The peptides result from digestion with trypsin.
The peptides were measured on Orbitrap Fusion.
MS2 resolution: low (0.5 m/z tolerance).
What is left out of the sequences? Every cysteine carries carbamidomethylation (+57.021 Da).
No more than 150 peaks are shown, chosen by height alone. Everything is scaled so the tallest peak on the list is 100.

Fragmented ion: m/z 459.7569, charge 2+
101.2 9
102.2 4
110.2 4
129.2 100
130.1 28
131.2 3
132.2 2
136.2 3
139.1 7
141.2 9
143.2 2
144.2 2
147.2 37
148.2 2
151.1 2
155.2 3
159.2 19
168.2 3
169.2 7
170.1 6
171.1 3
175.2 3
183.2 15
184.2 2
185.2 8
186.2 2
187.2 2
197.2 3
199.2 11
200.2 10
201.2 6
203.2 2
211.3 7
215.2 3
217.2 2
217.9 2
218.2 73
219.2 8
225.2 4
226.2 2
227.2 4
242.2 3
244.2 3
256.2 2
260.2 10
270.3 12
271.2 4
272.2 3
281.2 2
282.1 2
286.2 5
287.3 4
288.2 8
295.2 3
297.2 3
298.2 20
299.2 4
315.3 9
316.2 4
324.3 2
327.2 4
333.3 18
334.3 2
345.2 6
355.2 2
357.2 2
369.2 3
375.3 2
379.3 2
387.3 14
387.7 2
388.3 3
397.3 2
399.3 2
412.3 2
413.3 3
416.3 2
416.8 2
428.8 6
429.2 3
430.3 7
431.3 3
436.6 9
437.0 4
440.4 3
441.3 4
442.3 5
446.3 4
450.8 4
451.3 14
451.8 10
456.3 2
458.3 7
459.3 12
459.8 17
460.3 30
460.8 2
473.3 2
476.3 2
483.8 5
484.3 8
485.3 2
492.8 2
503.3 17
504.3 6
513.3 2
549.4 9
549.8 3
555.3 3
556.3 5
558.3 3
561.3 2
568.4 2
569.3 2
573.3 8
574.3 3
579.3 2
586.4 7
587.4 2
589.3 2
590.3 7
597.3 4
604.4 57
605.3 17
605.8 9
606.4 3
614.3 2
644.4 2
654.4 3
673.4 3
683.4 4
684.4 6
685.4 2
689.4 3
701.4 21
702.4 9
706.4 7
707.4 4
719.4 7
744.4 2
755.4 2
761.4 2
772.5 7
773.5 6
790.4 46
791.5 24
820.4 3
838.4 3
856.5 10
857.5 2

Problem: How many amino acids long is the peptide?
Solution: Number of residues: 8.

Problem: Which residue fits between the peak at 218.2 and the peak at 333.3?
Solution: The residue mass of aspartate (D) is 115.0, which matches the gap of 115.1.

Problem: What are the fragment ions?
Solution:
147.2 y1 +K
218.2 y2 +A
333.3 y3 +D
446.3 y4 +I
503.3 y5 +G
604.4 y6 +T
790.4 y7 +W
315.3 b2 +KW
416.3 b3 +T
473.3 b4 +G
701.4 b6 +ID
129.2 y1-H2O
297.2 b2-H2O
298.2 b2-NH3
456.3 b4-NH3
569.3 b5-NH3
683.4 b6-H2O
684.4 b6-NH3
755.4 b7-NH3
101.2 a1
159.2 imm. W
504.3 y5 13C
605.3 y6 13C
685.4 b6-NH3 13C
702.4 b6 13C
791.5 y7 13C

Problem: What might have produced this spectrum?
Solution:
1) KWTGIDAK (almost certain)

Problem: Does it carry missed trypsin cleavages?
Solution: No cut occurred after K1, so the count is 1.